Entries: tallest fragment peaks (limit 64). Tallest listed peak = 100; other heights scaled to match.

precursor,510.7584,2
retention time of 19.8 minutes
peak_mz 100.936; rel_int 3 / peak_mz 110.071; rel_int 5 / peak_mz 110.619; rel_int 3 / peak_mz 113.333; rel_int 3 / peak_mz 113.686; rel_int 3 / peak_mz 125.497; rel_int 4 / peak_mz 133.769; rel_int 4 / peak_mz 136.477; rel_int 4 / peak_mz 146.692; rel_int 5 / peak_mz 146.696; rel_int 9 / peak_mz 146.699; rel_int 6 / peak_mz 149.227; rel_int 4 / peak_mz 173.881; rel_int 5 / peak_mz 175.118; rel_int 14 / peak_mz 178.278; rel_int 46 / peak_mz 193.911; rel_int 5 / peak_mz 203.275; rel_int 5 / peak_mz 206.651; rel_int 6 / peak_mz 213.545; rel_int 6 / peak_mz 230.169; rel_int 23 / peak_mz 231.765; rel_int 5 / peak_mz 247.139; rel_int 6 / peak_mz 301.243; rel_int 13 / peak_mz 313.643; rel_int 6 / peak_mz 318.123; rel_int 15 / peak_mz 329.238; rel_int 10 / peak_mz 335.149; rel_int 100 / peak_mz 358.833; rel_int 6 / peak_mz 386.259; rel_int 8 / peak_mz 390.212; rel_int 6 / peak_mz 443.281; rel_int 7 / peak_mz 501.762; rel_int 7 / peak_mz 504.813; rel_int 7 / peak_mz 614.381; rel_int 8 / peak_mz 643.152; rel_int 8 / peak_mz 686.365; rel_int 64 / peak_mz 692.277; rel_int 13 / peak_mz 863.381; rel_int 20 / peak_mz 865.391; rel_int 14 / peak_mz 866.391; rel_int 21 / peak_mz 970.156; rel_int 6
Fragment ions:
335.149 y2
686.365 b5
230.169 intact tag
318.123 y2-NH3
175.118 y1
301.243 a1
692.277 y6
329.238 b1
386.259 b2
443.281 b3
What it could be: {"(tmt)-VGGQDC(cam)R": "95%"}
Modified residues: a TMT 6/10/11-plex tag on the N-terminus and carbamidomethylation on C6
Chemical formula: C37[13C]4H70N13[15N]O14S
Monoisotopic mass: 1019.5021 Da
Backbone bonds with an ion: 5 of 6
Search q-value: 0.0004
Neutral mass: 1019.502 Da
Cleavage: one end was not made by the enzyme

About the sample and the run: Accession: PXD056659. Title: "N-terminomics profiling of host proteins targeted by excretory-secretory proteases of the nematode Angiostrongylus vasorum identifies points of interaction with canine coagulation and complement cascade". Species listed for the study: Canis lupus familiaris and Angiostrongylus vasorum. The sample: material: serum; health: healthy; tmt channels: Angiostrongylus vasorum ESP-treated and PBS control, 5 dogs each; extract: post-polymer N-terminal peptides (TAILS). Digestion was done with trypsin. Instrument: Orbitrap Fusion Lumos (fragmentation by HCD).